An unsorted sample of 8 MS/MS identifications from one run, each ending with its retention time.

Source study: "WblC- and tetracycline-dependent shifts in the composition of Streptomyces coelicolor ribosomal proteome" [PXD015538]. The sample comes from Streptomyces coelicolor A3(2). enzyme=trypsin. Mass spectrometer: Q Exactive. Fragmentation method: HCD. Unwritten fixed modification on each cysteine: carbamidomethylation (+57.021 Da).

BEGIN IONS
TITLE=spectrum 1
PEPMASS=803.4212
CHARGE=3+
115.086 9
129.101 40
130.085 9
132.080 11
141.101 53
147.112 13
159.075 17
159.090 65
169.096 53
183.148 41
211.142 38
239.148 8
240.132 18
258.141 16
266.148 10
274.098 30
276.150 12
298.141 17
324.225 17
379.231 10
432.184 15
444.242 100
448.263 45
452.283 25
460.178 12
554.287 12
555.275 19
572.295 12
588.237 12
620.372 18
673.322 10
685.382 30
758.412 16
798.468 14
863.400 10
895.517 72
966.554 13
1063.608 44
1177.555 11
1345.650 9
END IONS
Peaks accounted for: 444.242 -> y4, 895.517 -> y8, 159.090 -> Imm-W, 141.101 -> internal-PA-CO, 169.096 -> internal-PA, 448.263 -> y8++, 1063.608 -> y10, 183.148 -> internal-PL-CO, 129.101 -> y1-H2O, 211.142 -> internal-PL, 685.382 -> y6, 274.098 -> b3, 452.283 -> internal-PLLQ, 555.275 -> y5-NH3, 620.372 -> internal-PAPLLQ, 240.132 -> internal-APA, 159.075 -> b2, 324.225 -> internal-PLL, 258.141 -> y2-H2O, 432.184 -> a4, 798.468 -> y7, 966.554 -> y9, 147.112 -> y1, 276.150 -> y2, 572.295 -> y5, 588.237 -> b5, 554.287 -> y5-H2O, 460.178 -> b4, 1177.555 -> b10, 863.400 -> b7, 673.322 -> b12++, 379.231 -> internal-PAPL, 266.148 -> internal-PAP, 130.085 -> y1-NH3, 1345.650 -> b12
Peptide call: TGDWQKFKGEPAPAPLLQPAEK (confidence 99%)
tR = 53.5 min

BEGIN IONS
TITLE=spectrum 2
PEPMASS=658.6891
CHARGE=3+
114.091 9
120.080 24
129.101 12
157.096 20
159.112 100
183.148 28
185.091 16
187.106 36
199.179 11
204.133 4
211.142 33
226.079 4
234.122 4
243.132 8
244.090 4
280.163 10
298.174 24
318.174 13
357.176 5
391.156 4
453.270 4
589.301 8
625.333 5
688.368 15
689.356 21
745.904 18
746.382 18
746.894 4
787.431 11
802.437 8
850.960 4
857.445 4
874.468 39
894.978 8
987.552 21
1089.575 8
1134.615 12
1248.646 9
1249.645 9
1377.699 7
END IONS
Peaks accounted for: 159.112 -> a2, 874.468 -> y9, 187.106 -> b2, 211.142 -> internal-PL, 183.148 -> internal-PL-CO, 298.174 -> internal-SPL, 120.080 -> Imm-F, 987.552 -> y10, 689.356 -> y13++, 157.096 -> internal-SP-CO, 185.091 -> internal-SP, 688.368 -> y7, 318.174 -> y4, 1134.615 -> y11, 129.101 -> y1-H2O, 787.431 -> y8, 280.163 -> internal-SPL-H2O, 1249.645 -> y12 isotope, 1248.646 -> y12, 802.437 -> y15++, 243.132 -> internal-IE, 589.301 -> y6, 1377.699 -> y13, 357.176 -> internal-IEN, 850.960 -> y16++, 244.090 -> internal-EN, 857.445 -> b16++, 391.156 -> internal-ENF, 204.133 -> y2, 226.079 -> internal-EN-H2O, 453.270 -> internal-PLIE
Peptide call: SVSPLIENFLSVVRDGGGK (confidence 99%)
tR = 99.0 min

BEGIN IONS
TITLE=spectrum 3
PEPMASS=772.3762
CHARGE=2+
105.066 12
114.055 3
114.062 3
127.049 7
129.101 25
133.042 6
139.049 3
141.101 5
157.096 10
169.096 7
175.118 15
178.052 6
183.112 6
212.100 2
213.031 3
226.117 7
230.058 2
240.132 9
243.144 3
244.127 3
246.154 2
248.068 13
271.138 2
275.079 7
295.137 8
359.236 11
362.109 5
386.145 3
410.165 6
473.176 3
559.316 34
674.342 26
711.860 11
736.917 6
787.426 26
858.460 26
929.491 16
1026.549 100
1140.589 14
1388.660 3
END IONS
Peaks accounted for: 1026.549 -> y10, 559.316 -> y5, 787.426 -> y7, 674.342 -> y6, 858.460 -> y8, 129.101 -> a2, 929.491 -> y9, 175.118 -> y1, 1140.589 -> y11, 248.068 -> internal-SC, 359.236 -> y3, 157.096 -> b2, 240.132 -> internal-PAA, 275.079 -> internal-CN, 226.117 -> b3-H2O, 169.096 -> internal-PA, 133.042 -> Imm-C(cam), 141.101 -> internal-PA-CO, 362.109 -> internal-SCN, 244.127 -> b3, 386.145 -> b4-H2O, 246.154 -> y2, 212.100 -> internal-NP, 230.058 -> internal-SC-H2O
Peptide call: GVSCNPAAIDAELAR (confidence 99%)
tR = 45.8 min

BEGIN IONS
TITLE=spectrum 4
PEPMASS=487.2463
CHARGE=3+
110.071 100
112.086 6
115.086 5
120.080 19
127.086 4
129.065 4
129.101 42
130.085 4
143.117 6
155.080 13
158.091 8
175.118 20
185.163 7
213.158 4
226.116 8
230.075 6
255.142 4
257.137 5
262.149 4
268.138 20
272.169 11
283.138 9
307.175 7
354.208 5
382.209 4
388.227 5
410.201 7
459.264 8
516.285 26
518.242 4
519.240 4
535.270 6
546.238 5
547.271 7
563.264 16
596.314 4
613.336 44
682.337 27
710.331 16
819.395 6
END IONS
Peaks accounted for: 110.071 -> Imm-H, 613.336 -> y7, 682.337 -> a6, 516.285 -> y6, 175.118 -> y1, 268.138 -> b2, 120.080 -> Imm-F, 710.331 -> b6, 563.264 -> b5, 155.080 -> internal-PG, 283.138 -> internal-PGAG, 158.091 -> y1-NH3, 459.264 -> y5, 226.116 -> internal-PGA, 307.175 -> y7++, 112.086 -> Imm-R-NH3, 535.270 -> a5, 388.227 -> y4, 546.238 -> b5-NH3, 129.065 -> internal-GA, 519.240 -> internal-HFHP, 127.086 -> internal-PG-CO, 596.314 -> y7-NH3
Peptide call: (-17.03)-QRGTHFHPGAGVGR (confidence 99%)
tR = 12.2 min

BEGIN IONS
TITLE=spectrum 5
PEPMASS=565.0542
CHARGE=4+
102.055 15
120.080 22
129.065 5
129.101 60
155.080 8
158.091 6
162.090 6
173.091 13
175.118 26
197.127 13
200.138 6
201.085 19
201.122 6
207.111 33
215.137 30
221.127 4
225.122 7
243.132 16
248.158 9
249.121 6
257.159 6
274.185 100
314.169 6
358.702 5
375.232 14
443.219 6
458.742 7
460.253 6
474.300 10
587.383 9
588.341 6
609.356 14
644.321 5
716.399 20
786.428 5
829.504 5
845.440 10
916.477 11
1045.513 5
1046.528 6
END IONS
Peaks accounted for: 274.185 -> y2, 215.137 -> internal-LE-CO, 175.118 -> y1, 716.399 -> y7, 201.085 -> internal-AE, 243.132 -> internal-LE, 102.055 -> Imm-E, 173.091 -> internal-AE-CO, 916.477 -> y9, 845.440 -> y8, 225.122 -> internal-LE-H2O, 458.742 -> y9++, 314.169 -> internal-LAE, 158.091 -> y1-NH3, 257.159 -> y2-NH3, 443.219 -> y4-NH3, 200.138 -> b2, 588.341 -> y5, 1045.513 -> y10, 786.428 -> b7, 358.702 -> y7++, 129.065 -> internal-GA, 644.321 -> y12++
Peptide call: AKKLETDLAELEAEGAKADVR (confidence 99%)
tR = 50.8 min

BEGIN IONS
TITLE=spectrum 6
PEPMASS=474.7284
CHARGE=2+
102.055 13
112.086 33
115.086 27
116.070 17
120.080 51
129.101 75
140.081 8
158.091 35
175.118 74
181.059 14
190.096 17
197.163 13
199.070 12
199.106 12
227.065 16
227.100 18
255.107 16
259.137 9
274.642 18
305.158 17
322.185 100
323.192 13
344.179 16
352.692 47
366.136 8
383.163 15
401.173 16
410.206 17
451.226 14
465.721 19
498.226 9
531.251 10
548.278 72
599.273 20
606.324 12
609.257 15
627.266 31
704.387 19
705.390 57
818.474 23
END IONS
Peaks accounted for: 322.185 -> y2, 175.118 -> y1, 548.278 -> y4, 120.080 -> Imm-F, 352.692 -> y5++, 158.091 -> y1-NH3, 112.086 -> Imm-R-NH3, 627.266 -> b5, 599.273 -> a5, 465.721 -> parent-H2O++, 227.100 -> internal-PE, 274.642 -> y4++, 305.158 -> y2-NH3, 410.206 -> y6++, 227.065 -> b2-H2O, 401.173 -> b3, 344.179 -> y5-NH3++, 609.257 -> b5-H2O, 383.163 -> b3-H2O, 451.226 -> y3, 102.055 -> a1, 199.106 -> internal-PE-CO, 531.251 -> y4-NH3, 498.226 -> b4
Peptide call: EDRPEFR (confidence 99%)
tR = 11.8 min

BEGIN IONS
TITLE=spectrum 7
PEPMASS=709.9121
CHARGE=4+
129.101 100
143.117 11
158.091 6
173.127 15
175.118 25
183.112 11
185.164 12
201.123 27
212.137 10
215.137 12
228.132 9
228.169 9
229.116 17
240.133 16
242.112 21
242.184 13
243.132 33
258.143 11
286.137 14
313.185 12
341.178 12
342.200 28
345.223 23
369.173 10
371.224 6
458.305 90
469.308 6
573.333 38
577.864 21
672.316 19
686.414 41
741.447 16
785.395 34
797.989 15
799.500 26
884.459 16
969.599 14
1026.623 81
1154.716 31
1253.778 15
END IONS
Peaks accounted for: 458.305 -> y4, 1026.623 -> y10, 686.414 -> y6, 573.333 -> y5, 785.395 -> b7, 243.132 -> internal-IE, 1154.716 -> y11, 342.200 -> internal-VIE, 201.123 -> internal-VT, 799.500 -> y7, 175.118 -> y1, 345.223 -> y3, 577.864 -> y11++, 672.316 -> b6, 229.116 -> internal-EV, 884.459 -> b8, 741.447 -> y14++, 240.133 -> internal-KE-H2O, 797.989 -> y15++, 1253.778 -> y12, 173.127 -> internal-VT-CO, 969.599 -> y9, 286.137 -> internal-DGI, 242.184 -> b2, 215.137 -> internal-IE-CO, 258.143 -> internal-KE, 183.112 -> internal-VT-H2O, 228.169 -> internal-VK, 228.132 -> internal-GGL, 158.091 -> y1-NH3, 371.224 -> b3
Peptide call: IKEEDGIVTGTVIEVVKGGLILDIGLR (confidence 99%)
tR = 101.8 min

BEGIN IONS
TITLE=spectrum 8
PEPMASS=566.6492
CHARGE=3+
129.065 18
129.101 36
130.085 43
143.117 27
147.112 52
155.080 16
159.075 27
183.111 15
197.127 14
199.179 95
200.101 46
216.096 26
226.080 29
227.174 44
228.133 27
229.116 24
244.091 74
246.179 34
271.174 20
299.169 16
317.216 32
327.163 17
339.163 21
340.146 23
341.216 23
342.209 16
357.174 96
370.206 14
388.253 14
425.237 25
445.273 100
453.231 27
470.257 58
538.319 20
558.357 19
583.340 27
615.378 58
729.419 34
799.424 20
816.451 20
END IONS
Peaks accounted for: 445.273 -> y5, 357.174 -> internal-LNE, 199.179 -> a2, 244.091 -> internal-NE, 615.378 -> y7, 470.257 -> b4, 147.112 -> y1, 200.101 -> internal-GAA, 227.174 -> b2, 130.085 -> y1-NH3, 129.101 -> y1-H2O, 246.179 -> y2, 729.419 -> y8, 317.216 -> y3, 226.080 -> internal-NE-H2O, 453.231 -> b4-NH3, 159.075 -> internal-AS, 228.133 -> internal-LN, 583.340 -> b5, 216.096 -> internal-NE-CO, 229.116 -> internal-LD, 341.216 -> b3, 339.163 -> internal-LNE-H2O, 816.451 -> y9, 799.424 -> y9-NH3, 558.357 -> y6, 129.065 -> internal-GA, 299.169 -> internal-GLGA, 388.253 -> y4
Peptide call: LLNELLDASNGLGAAVK (confidence 99%)
tR = 80.9 min